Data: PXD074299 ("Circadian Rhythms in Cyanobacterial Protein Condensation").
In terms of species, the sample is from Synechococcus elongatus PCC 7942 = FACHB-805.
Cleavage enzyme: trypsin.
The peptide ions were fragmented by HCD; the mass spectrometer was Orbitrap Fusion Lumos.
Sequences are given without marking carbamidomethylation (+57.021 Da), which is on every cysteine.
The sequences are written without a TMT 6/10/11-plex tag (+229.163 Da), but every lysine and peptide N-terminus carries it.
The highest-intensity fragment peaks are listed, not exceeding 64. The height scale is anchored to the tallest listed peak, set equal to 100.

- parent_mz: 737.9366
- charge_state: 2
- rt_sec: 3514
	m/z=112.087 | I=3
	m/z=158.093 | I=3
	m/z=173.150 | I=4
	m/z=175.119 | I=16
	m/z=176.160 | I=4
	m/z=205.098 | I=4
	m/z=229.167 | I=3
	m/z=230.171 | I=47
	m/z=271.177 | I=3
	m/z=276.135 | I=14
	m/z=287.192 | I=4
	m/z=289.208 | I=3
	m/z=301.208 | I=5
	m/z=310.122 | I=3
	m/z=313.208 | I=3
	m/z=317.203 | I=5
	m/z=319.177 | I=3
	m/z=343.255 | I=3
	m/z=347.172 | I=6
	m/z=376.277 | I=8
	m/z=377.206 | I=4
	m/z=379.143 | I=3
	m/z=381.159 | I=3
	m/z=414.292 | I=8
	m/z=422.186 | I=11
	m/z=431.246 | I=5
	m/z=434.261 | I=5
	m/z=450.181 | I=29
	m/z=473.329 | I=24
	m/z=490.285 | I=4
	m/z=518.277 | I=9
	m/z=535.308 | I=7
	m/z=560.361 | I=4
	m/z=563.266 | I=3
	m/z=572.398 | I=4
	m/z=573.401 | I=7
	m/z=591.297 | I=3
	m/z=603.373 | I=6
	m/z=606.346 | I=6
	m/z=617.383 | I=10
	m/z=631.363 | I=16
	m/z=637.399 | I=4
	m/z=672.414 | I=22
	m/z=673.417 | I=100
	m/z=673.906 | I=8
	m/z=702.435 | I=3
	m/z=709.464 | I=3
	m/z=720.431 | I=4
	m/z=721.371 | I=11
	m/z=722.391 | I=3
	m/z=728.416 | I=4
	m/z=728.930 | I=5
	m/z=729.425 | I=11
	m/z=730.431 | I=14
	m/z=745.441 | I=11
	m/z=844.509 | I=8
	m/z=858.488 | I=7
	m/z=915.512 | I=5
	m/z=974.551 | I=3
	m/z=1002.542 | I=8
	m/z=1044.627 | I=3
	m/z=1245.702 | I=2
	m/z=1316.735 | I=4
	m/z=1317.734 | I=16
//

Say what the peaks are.
y1 at 376.277; y2 at 473.329; y3 at 560.361; y4 at 617.383; y5 at 745.441; y6 at 844.509; y8 at 1044.627; b1 at 317.203; b2 at 431.246; b3 at 518.277; b4 at 631.363; b5 at 730.431; b6 at 858.488; b7 at 915.512; b8 at 1002.542; y5-NH3 at 728.416; a1 at 289.208; a3 at 490.285; a4 at 603.373; a5 at 702.435; a8 at 974.551; p-H2O²⁺ at 728.930; p-NH3²⁺ at 729.425; intact tag at 230.171

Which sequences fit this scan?
* SNSLVQGSPK (99%)

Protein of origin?
YHS domain protein (Synpcc7942_1871, Q31M18), residues 70 to 79.